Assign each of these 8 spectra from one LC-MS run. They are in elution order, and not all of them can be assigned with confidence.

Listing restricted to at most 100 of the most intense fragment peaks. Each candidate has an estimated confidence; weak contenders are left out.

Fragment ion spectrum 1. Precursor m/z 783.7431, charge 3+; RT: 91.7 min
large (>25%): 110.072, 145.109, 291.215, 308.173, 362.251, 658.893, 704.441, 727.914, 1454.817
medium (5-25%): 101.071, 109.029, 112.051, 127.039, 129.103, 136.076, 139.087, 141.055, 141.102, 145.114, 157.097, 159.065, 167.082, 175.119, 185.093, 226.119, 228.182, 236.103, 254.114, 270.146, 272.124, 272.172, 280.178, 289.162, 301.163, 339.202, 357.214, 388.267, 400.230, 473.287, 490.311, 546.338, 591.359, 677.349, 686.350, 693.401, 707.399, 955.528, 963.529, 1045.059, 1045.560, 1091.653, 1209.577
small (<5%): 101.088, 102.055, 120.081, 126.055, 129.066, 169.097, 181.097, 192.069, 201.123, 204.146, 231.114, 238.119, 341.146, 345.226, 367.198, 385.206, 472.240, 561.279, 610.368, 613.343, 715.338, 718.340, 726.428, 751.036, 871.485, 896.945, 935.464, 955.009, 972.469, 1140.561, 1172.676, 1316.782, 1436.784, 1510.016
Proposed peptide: (itraq4)-YPSSISSS(ph)PQK(itraq4)DLTQAK(itraq4)
Posterior probability: 60%
Other contenders: (itraq4)-YPSS(ph)ISSSPQK(itraq4)DLTQAK(itraq4), probability 15%; (itraq4)-YPS(ph)SISSSPQK(itraq4)DLTQAK(itraq4), probability 15%; (itraq4)-YPSSIS(ph)SSPQK(itraq4)DLTQAK(itraq4), probability 5%
The peaks do not settle the modification site.
Matched peaks (first sequence): [(291.215, "y1"), (362.251, "y2"), (490.311, "y3"), (591.359, "y4"), (704.441, "y5"), (546.338, "y7^2"), (610.368, "y8^2"), (1316.782, "y9"), (658.893, "y9^2"), (308.173, "b1"), (345.226, "y2-NH3"), (473.287, "y3-NH3"), (693.401, "y10-H3PO4^2"), (561.279, "b4-H2O"), (935.464, "b8-H3PO4"), (280.178, "a1"), (254.114, "int PSS-H2O"), (272.124, "int PSS"), (385.206, "int PSSI"), (472.240, "int PSSIS"), (613.343, "int PQK(itraq4)D"), (726.428, "int PQK(itraq4)DL"), (101.071, "imm Q"), (136.076, "imm Y"), (145.109, "whole tag")]

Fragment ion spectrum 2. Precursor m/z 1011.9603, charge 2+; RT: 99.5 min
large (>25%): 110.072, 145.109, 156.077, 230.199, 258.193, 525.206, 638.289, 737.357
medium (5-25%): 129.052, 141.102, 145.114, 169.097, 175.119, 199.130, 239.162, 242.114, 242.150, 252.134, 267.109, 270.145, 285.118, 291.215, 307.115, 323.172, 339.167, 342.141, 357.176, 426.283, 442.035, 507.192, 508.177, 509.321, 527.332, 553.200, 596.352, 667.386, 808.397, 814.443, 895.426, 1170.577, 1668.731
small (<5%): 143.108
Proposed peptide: (itraq4)-LPATSAESESAVIS(ph)NGEH
Posterior probability: 99%
Error: -0.2 ppm | Protein's organism: Mus musculus
Matched peaks: [(156.077, "y1"), (285.118, "y2"), (342.141, "y3"), (258.193, "b1"), (426.283, "b3"), (527.332, "b4"), (814.443, "b7"), (267.109, "y2-H2O"), (525.206, "y5-H3PO4"), (638.289, "y6-H3PO4"), (737.357, "y7-H3PO4"), (808.397, "y8-H3PO4"), (895.426, "y9-H3PO4"), (509.321, "b4-H2O"), (596.352, "b5-H2O"), (667.386, "b6-H2O"), (1170.577, "b11-H2O"), (230.199, "a1"), (141.102, "int PA-CO"), (169.097, "int PA"), (252.134, "int PAT-H2O"), (270.145, "int PAT"), (357.176, "int PATS"), (110.072, "imm H"), (145.109, "whole tag")]

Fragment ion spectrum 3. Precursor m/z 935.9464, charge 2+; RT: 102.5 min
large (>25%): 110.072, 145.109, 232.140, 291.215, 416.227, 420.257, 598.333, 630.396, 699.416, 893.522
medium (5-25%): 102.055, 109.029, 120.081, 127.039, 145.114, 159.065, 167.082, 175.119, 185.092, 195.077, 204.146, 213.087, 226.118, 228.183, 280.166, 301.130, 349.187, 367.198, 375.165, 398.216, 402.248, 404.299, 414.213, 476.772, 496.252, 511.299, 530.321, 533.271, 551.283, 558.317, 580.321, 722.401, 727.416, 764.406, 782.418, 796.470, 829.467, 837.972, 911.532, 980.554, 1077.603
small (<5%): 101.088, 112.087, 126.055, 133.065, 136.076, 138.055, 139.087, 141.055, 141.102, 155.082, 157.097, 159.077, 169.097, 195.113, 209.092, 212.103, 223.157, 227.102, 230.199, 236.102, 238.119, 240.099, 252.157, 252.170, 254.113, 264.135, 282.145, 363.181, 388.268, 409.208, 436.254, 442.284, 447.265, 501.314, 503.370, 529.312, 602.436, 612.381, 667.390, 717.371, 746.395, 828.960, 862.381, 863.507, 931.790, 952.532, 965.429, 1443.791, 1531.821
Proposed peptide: (itraq4)-SPSLS(ph)PSPPS(ph)PIEK(itraq4)
Posterior probability: 99%
Error: +0.7 ppm | Protein's organism: Mus musculus
Matched peaks: [(291.215, "y1"), (420.257, "y2"), (630.396, "y4"), (496.252, "y7^2"), (232.140, "b1"), (416.227, "b3"), (529.312, "b4"), (402.248, "y2-H2O"), (612.381, "y4-H2O"), (699.416, "y5-H3PO4"), (796.470, "y6-H3PO4"), (893.522, "y7-H3PO4"), (447.265, "y7-H3PO4^2"), (980.554, "y8-H3PO4"), (1077.603, "y9-H3PO4"), (398.216, "b3-H2O"), (511.299, "b4-H2O"), (598.333, "b5-H3PO4"), (782.418, "b7-H3PO4"), (862.381, "b7-H2O"), (204.146, "a1"), (501.314, "a4"), (157.097, "int PS-CO"), (167.082, "int PS-H2O"), (185.092, "int PS"), (195.113, "int PP"), (264.135, "int PSP-H2O"), (282.145, "int PSP"), (102.055, "imm E"), (145.109, "whole tag")]

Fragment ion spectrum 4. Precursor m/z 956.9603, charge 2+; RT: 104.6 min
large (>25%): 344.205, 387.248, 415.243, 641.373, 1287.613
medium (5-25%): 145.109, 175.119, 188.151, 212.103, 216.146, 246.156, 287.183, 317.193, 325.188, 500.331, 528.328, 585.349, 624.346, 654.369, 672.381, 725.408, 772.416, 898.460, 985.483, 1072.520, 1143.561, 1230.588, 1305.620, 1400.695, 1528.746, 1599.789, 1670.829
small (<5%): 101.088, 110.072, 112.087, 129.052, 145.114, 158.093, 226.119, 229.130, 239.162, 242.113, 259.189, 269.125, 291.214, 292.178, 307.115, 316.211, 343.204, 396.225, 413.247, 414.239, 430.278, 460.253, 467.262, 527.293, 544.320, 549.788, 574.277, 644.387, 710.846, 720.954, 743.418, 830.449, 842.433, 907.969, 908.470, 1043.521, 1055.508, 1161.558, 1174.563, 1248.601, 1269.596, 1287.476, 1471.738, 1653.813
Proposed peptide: (itraq4)-AAGALGSASSGS(ph)MPNLAAR
Posterior probability: 85%
Other contenders: (itraq4)-AAGALGSASS(ph)GSMPNLAAR, probability 10%
The peaks do not settle the modification site.
Error: +3.4 ppm | Protein's organism: Mus musculus
Matched peaks (first sequence): [(175.119, "y1"), (246.156, "y2"), (317.193, "y3"), (430.278, "y4"), (544.320, "y5"), (641.373, "y6"), (772.416, "y7"), (216.146, "b1"), (287.183, "b2"), (344.205, "b3"), (415.243, "b4"), (528.328, "b5"), (585.349, "b6"), (672.381, "b7"), (743.418, "b8"), (830.449, "b9"), (158.093, "y1-NH3"), (229.130, "y2-NH3"), (413.247, "y4-NH3"), (527.293, "y5-NH3"), (624.346, "y6-NH3"), (898.460, "y9-H3PO4"), (985.483, "y10-H3PO4"), (1072.520, "y11-H3PO4"), (1143.561, "y12-H3PO4"), (1230.588, "y13-H3PO4"), (1287.613, "y14-H3PO4"), (1400.695, "y15-H3PO4"), (1471.738, "y16-H3PO4"), (1528.746, "y17-H3PO4"), (1599.789, "y18-H3PO4"), (654.369, "b7-H2O"), (725.408, "b8-H2O"), (1043.521, "b12-H3PO4"), (1174.563, "b13-H3PO4"), (188.151, "a1"), (259.189, "a2"), (316.211, "a3"), (387.248, "a4"), (500.331, "a5"), (644.387, "a7"), (907.969, "p-H3PO4^2"), (212.103, "int PN"), (325.188, "int PNL"), (396.225, "int PNLA"), (467.262, "int PNLAA"), (112.087, "imm R-NH3"), (145.109, "whole tag")]

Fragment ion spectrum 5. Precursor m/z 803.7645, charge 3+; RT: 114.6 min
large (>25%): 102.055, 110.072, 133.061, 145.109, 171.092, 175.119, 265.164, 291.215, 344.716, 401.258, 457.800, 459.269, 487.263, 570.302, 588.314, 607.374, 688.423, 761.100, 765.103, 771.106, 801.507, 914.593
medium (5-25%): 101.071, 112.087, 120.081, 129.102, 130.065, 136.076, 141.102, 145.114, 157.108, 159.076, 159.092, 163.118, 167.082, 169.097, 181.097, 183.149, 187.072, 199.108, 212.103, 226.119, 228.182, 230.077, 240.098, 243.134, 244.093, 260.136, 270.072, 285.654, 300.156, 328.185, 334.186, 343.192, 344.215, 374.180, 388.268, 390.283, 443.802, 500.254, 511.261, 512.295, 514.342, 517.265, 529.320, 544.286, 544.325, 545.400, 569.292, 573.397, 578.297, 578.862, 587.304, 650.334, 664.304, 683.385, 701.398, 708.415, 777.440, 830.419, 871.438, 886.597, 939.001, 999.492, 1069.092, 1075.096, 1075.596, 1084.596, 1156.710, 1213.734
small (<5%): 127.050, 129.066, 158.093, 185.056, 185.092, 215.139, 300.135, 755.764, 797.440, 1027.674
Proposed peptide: (itraq4)-K(itraq4)GVDLLLEGVQGESS(ph)PTRR
Posterior probability: 75%
Other contenders: (itraq4)-K(itraq4)GVDLLLEGVQGES(ph)SPTRR, probability 20%
The peaks do not settle the modification site.
Protein's organism: Mus musculus
Matched peaks (first sequence): [(175.119, "y1"), (529.320, "y4"), (265.164, "y4^2"), (573.397, "b3"), (688.423, "b4"), (344.716, "b4^2"), (801.507, "b5"), (401.258, "b5^2"), (914.593, "b6"), (457.800, "b6^2"), (1027.674, "b7"), (514.342, "b7^2"), (1156.710, "b8"), (578.862, "b8^2"), (1213.734, "b9"), (607.374, "b9^2"), (157.108, "y1-H2O"), (158.093, "y1-NH3"), (512.295, "y4-NH3"), (343.192, "y6-H3PO4^2"), (871.438, "y8-H3PO4"), (999.492, "y9-H3PO4"), (500.254, "y9-H3PO4^2"), (578.297, "y11-H3PO4^2"), (1069.092, "b18-H3PO4^2"), (545.400, "a3"), (886.597, "a6"), (771.106, "p-H3PO4^3"), (300.156, "int LEG"), (328.185, "int VDL"), (101.071, "imm Q"), (102.055, "imm E"), (112.087, "imm R-NH3"), (145.109, "whole tag")]

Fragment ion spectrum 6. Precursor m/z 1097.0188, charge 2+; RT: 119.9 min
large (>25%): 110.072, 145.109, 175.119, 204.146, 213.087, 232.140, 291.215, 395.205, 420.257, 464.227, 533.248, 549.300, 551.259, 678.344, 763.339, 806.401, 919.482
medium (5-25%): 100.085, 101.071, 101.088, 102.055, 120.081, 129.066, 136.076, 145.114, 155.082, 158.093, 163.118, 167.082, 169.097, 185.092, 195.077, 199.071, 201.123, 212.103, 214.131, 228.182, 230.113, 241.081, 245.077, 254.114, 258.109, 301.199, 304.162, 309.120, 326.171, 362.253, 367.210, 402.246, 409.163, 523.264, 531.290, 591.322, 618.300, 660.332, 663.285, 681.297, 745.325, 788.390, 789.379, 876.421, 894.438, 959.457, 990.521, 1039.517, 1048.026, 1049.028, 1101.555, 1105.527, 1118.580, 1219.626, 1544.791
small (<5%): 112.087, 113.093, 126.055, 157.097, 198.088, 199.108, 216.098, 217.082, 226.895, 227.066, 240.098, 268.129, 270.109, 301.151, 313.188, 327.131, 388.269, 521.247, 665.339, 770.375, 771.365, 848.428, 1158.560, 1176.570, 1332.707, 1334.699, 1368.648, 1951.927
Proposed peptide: (itraq4)-SYSS(ph)PDITQALQEEEK(itraq4)
Posterior probability: 50%
Other contenders: (itraq4)-SYS(ph)SPDITQALQEEEK(itraq4), probability 45%
The peaks do not settle the modification site.
Protein's organism: Mus musculus
Matched peaks (first sequence): [(291.215, "y1"), (420.257, "y2"), (549.300, "y3"), (678.344, "y4"), (806.401, "y5"), (919.482, "y6"), (990.521, "y7"), (1118.580, "y8"), (1219.626, "y9"), (1332.707, "y10"), (1544.791, "y12"), (232.140, "b1"), (395.205, "b2"), (402.246, "y2-H2O"), (531.290, "y3-H2O"), (660.332, "y4-H2O"), (788.390, "y5-H2O"), (789.379, "y5-NH3"), (1101.555, "y8-NH3"), (464.227, "b3-H2O"), (551.259, "b4-H3PO4"), (763.339, "b6-H3PO4"), (876.421, "b7-H3PO4"), (1105.527, "b9-H3PO4"), (1176.570, "b10-H3PO4"), (204.146, "a1"), (367.210, "a2"), (1048.026, "p-H3PO4^2"), (185.092, "int PD-CO"), (212.103, "int TQ-H2O"), (213.087, "int PD"), (230.113, "int TQ"), (240.098, "int QE-H2O"), (258.109, "int QE"), (301.151, "int TQA"), (313.188, "int QAL"), (326.171, "int PDI"), (101.071, "imm Q"), (102.055, "imm E"), (136.076, "imm Y"), (145.109, "whole tag")]

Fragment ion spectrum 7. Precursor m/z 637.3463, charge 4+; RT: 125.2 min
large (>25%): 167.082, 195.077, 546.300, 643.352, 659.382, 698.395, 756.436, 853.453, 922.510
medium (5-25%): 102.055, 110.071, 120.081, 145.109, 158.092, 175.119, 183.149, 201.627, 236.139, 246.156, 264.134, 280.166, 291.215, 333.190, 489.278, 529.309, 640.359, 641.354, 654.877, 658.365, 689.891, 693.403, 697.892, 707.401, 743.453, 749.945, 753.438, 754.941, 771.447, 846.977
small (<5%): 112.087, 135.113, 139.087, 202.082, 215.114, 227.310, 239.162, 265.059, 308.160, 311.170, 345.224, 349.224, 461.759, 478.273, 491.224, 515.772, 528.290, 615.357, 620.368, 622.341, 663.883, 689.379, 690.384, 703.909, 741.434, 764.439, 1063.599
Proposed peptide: (itraq4)-TSPVNLPNK(itraq4)SSIPS(ph)PIGGSLGR
Posterior probability: 98%
Error: +2.0 ppm | Protein's organism: Mus musculus
Matched peaks: [(175.119, "y1"), (345.224, "y3"), (489.278, "y5"), (546.300, "y6"), (659.382, "y7"), (246.156, "b1"), (333.190, "b2"), (529.309, "b4"), (643.352, "b5"), (756.436, "b6"), (620.368, "b9^2"), (663.883, "b10^2"), (707.401, "b11^2"), (158.092, "y1-NH3"), (215.114, "y2-NH3"), (236.139, "y5-H2O^2"), (528.290, "y6-H2O"), (922.510, "y10-H3PO4"), (461.759, "y10-H3PO4^2"), (741.434, "y14-H3PO4^2"), (654.877, "b10-H2O^2"), (698.395, "b11-H2O^2"), (754.941, "b12-H2O^2"), (846.977, "b14-H3PO4^2"), (615.357, "a5"), (202.082, "int GGS"), (265.059, "int PS(ph)"), (311.170, "int PVN"), (658.365, "int PNK(itraq4)SS"), (771.447, "int PNK(itraq4)SSI"), (112.087, "imm R-NH3"), (145.109, "whole tag")]

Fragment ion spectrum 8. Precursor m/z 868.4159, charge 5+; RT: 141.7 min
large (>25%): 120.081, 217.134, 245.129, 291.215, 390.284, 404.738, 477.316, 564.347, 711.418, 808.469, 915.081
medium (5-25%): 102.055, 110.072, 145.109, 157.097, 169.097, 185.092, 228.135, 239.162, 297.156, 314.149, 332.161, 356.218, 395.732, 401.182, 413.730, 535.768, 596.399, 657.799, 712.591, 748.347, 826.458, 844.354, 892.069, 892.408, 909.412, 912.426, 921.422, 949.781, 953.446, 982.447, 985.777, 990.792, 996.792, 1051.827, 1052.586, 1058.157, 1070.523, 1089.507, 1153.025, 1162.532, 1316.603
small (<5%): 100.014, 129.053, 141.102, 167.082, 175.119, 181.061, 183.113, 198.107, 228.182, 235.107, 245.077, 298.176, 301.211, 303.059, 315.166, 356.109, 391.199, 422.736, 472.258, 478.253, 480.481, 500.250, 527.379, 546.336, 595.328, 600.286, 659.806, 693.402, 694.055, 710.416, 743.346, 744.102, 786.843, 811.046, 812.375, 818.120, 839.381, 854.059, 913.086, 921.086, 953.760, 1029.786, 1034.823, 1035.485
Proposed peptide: (itraq4)-RILS(ph)DDEDEDEEDAFK(itraq4)GSHTNSINISPFPFSSVK(itraq4)
Posterior probability: 99%
Error: +1.2 ppm | Protein's organism: Mus musculus
Matched peaks: [(291.215, "y1"), (390.284, "y2"), (477.316, "y3"), (239.162, "y3^2"), (564.347, "y4"), (711.418, "y5"), (808.469, "y6"), (404.738, "y6^2"), (1052.586, "y8"), (301.211, "b1"), (527.379, "b3"), (546.336, "y4-H2O"), (693.402, "y5-H2O"), (395.732, "y6-H2O^2"), (596.399, "b4-H3PO4"), (826.458, "b6-H3PO4"), (413.730, "b6-H3PO4^2"), (478.253, "b7-H3PO4^2"), (1070.523, "b8-H3PO4"), (535.768, "b8-H3PO4^2"), (600.286, "b9-H3PO4^2"), (657.799, "b10-H3PO4^2"), (786.843, "b12-H3PO4^2"), (844.354, "b13-H3PO4^2"), (1089.507, "b16-H3PO4^2"), (157.097, "int SP-CO"), (167.082, "int SP-H2O"), (185.092, "int SP"), (217.134, "int PF-CO"), (228.135, "int IN"), (235.107, "int FS"), (245.077, "int DE"), (245.129, "int PF"), (297.156, "int NSI-H2O"), (298.176, "int ISP"), (314.149, "int SPF-H2O"), (315.166, "int NSI"), (332.161, "int SPF"), (102.055, "imm E"), (110.072, "imm H"), (120.081, "imm F"), (145.109, "whole tag")]

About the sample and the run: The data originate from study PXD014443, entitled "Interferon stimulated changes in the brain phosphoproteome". Sample from Mus musculus. The study asks how type I interferon (IFN-α) changes protein phosphorylation in the brain. Primary mouse microglia and astrocytes were treated with IFN-α for 0, 5, 15 and 30 min, and cerebella of transgenic GIFN39 mice with brain-targeted IFN-α production were compared with wild-type mice. Conditions were multiplexed with isobaric labels, and peptides were split into phospho-enriched and non-phosphorylated populations with HILIC fractionation. Urea/thiourea lysis, reduction/alkylation, trypsin digestion, 4-plex iTRAQ labelling, phosphopeptide enrichment into single, multi and non-phosphorylated pools, offline HILIC fractionation (10 fractions), DDA on Q Exactive Plus. Sample details: material: primary astrocytes; extract: singly phosphorylated peptides; fraction: 2. Digested with trypsin.